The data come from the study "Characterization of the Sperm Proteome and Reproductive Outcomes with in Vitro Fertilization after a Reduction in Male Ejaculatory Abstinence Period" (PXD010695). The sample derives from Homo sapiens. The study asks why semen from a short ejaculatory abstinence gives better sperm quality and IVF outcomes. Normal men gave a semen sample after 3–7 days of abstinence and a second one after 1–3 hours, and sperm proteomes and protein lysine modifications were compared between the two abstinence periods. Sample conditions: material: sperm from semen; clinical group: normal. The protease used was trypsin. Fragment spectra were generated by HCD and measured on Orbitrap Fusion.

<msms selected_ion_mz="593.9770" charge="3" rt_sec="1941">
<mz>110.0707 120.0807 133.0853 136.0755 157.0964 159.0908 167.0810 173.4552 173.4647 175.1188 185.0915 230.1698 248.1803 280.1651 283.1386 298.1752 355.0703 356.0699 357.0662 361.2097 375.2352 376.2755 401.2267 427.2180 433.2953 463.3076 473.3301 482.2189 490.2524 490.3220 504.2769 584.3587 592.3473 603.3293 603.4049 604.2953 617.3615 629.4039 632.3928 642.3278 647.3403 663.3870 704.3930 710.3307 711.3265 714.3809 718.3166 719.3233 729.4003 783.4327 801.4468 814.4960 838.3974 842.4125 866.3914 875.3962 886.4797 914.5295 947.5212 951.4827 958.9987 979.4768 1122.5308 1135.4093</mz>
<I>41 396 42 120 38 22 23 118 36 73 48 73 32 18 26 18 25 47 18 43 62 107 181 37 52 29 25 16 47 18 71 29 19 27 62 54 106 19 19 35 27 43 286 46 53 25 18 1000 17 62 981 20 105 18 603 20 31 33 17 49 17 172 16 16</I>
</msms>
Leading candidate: [TMT6plex]-MENDFLPSLELSR, confident, 99%
Elemental formula: C75[13C]4H127N18[15N]O25S | Calculated monoisotopic mass: 1778.9076 Da | Backbone bonds with an ion: 11 of 12 | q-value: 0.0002 | From protein: Inositol polyphosphate 5-phosphatase OCRL (OCRL, Q01968) | Protein positions: 557-569 | Measured neutral mass: 1778.909 Da
Ions assigned: y1 = 175.1188, y3 = 375.2352, y4 = 504.2769, y5 = 617.3615, y6 = 704.3930, y7 = 801.4468, y7++ = 401.2267, y8 = 914.5295, b1 = 361.2097, b2 = 490.2524, b3 = 604.2953, b4 = 719.3233, b5 = 866.3914, b6 = 979.4768, y7-H2O = 783.4327, a5 = 838.3974, a6 = 951.4827, int(PS-CO) = 157.0964, int(PS-H2O) = 167.0810, int(PS) = 185.0915, int(LPS-H2O) = 280.1651, int(LPS) = 298.1752, int(PSLE) = 427.2180, Imm-F = 120.0807, tag ion = 230.1698